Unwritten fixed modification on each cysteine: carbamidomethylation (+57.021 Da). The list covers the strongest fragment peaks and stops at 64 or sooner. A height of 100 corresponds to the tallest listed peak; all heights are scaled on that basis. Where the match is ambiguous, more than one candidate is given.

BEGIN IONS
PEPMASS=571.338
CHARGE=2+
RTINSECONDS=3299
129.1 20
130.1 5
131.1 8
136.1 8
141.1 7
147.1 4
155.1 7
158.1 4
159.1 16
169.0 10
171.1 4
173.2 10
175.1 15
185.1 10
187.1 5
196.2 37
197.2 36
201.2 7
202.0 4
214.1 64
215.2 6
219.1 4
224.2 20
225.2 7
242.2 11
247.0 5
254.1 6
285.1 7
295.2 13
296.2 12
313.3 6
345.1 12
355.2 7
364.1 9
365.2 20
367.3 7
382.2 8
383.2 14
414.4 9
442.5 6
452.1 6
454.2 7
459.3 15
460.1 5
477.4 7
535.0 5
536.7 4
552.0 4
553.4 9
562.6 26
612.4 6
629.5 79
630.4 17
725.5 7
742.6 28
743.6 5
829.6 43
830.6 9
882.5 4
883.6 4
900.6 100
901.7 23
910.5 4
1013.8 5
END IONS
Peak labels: 158.1 is y1-NH3; 175.1 is y1; 214.1 is a2; 224.2 is b2-H2O; 242.2 is b2; 295.2 is b3-H2O; 313.3 is b3; 345.1 is y3; 382.2 is b4-H2O; 383.2 is b4-NH3; 459.3 is y4; 553.4 is b6-NH3; 562.6 is p-H2O++; 612.4 is y6-NH3; 629.5 is y6; 630.4 is y6 iso1; 725.5 is y7-NH3; 742.6 is y7; 743.6 is y7 iso1; 829.6 is y8; 830.6 is y8 iso1; 882.5 is y9-H2O; 883.6 is y9-NH3; 900.6 is y9; 901.7 is y9 iso1; 1013.8 is y10
Putative IDs: {"QIASLGLNAVR": "99%"}
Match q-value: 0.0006
Protein match: glucan 1,3-beta-glucosidase (FOXG_10041, A0A0J9WPR1)
Protein positions: 105-115
Taxon: Fusarium oxysporum
Measured neutral mass: 1140.661 Da

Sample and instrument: The sample was taken from Fusarium oxysporum f. sp. lycopersici 4287. The study looks for fungal effectors (Early Root Compatibility effectors) that Fusarium oxysporum secretes during early growth on host and non-host plant roots. Secreted proteins were profiled by LC-MS/MS from apoplastic fluid of infected tomato roots or from fungal culture filtrate. Only one run, likely a culture filtrate sample, is included here. Sample conditions: strain: 4287; extract: secreted proteins, 3 kDa cutoff concentrate, in-gel trypsin digest. Enzymatic digestion was performed using trypsin. Analysis was carried out on LTQ Orbitrap Elite. Fragments were measured at unit resolution, so match them within 0.5 m/z.